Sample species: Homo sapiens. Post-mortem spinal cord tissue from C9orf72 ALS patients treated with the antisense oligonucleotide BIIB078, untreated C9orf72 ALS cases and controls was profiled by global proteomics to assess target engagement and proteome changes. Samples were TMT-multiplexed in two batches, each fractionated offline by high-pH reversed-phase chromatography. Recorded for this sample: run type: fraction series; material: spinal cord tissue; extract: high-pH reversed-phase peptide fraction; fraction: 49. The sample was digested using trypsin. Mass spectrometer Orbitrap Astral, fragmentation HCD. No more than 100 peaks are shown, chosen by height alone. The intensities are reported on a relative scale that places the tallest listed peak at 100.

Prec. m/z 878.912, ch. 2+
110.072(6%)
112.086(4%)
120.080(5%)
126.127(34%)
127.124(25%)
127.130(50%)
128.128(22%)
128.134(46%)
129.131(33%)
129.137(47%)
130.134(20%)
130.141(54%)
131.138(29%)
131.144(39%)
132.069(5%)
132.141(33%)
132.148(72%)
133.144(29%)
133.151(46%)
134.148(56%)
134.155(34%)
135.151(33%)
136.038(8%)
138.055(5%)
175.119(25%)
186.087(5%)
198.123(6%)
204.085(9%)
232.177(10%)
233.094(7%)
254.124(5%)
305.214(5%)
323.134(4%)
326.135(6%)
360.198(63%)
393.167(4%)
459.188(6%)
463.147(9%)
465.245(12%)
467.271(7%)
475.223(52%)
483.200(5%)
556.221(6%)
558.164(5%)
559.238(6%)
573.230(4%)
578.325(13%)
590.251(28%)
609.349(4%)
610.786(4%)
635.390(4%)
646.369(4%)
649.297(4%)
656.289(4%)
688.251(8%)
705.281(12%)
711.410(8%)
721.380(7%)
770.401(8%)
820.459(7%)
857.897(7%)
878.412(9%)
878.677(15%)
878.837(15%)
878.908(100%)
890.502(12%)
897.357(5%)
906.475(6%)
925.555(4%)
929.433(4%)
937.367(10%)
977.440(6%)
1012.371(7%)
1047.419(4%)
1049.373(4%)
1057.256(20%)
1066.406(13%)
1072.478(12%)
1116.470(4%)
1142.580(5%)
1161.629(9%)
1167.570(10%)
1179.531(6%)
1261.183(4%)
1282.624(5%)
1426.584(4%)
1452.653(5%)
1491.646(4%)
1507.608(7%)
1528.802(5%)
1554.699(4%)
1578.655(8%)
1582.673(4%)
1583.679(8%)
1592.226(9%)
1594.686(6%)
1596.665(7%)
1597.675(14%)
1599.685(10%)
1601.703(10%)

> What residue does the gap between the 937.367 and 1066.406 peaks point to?
The separation is 129.039, consistent with glutamate (E) at residue mass 129.043.

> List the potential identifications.
(tmtpro)-C(cam)LLEMTDDDANR, probability 99%

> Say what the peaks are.
y1 +R 175.119, y3 +AN 360.198, y4 +D 475.223, y5 +D 590.251, y6 +D 705.281, y8 +MT 937.367, y9 +E 1066.406, b1 +(tmtpro)-C(cam) 465.245, b2 +L 578.325, b4 +LE 820.459, b7 +MTD 1167.570, y5-NH3 573.230, y6-NH3 688.251, y9-NH3 1049.373, p 2+ 878.908, int MTDD 463.147, Imm-R-NH3 112.086, intact tag 305.214, reporter ion 126.127, reporter ion 127.124, reporter ion 127.130, reporter ion 128.128, reporter ion 128.134, reporter ion 129.131, reporter ion 129.137, reporter ion 130.134, reporter ion 130.141, reporter ion 131.138, reporter ion 131.144, reporter ion 132.141, reporter ion 132.148, reporter ion 133.144, reporter ion 133.151, reporter ion 134.148, reporter ion 134.155, reporter ion 135.151

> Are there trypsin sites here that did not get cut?
Missed cleavages: none.

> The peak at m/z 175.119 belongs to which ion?
The m/z 175.119 peak is y1, meaning the last residue (R), charge 1+.